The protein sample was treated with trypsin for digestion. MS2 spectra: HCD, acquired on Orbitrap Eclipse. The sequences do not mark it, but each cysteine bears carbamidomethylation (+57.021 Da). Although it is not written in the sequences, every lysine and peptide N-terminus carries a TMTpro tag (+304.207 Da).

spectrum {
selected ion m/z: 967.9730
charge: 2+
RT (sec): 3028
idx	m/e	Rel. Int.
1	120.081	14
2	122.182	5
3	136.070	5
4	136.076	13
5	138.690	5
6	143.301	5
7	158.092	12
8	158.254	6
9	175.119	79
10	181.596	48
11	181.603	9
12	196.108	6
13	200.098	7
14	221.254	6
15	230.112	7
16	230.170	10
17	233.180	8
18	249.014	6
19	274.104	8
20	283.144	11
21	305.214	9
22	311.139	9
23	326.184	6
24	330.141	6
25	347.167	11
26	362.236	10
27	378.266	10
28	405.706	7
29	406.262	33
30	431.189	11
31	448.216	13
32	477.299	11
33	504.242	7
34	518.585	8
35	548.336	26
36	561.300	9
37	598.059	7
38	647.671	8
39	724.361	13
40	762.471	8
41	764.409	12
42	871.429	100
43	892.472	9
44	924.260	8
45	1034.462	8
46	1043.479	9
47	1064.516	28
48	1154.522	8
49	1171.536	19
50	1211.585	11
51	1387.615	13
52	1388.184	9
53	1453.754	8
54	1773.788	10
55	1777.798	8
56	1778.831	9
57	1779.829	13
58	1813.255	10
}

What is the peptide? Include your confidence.
TAASEQGDFYITGDR
ID confidence: confident
Alternative assignments: none

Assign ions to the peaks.
- 175.119: y1
- 347.167: y3
- 448.216: y4
- 561.300: y5
- 724.361: y6
- 871.429: y7
- 1043.479: y9
- 1171.536: y10
- 1387.615: y12
- 406.262: b1
- 477.299: b2
- 548.336: b3
- 764.409: b5
- 892.472: b6
- 1064.516: b8
- 1211.585: b9
- 158.092: y1-NH3
- 330.141: y3-NH3
- 431.189: y4-NH3
- 378.266: a1
- 230.112: internal AAS
- 274.104: internal TGD
- 283.144: internal FY-CO
- 311.139: internal FY
- 120.081: imm F
- 136.076: imm Y
- 305.214: tag ion

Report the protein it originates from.
Acyl-coenzyme A synthetase ACSM5, mitochondrial (Acsm5, Q8BGA8), residues 441 to 455.

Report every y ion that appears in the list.
y1, y3, y4, y5, y6, y7, y9, y10 and y12.

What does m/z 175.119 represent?
The signal at m/z 175.119 is annotated y1: the last residue (R), charge 1+.

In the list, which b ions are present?
b1, b2, b3, b5, b6, b8 and b9.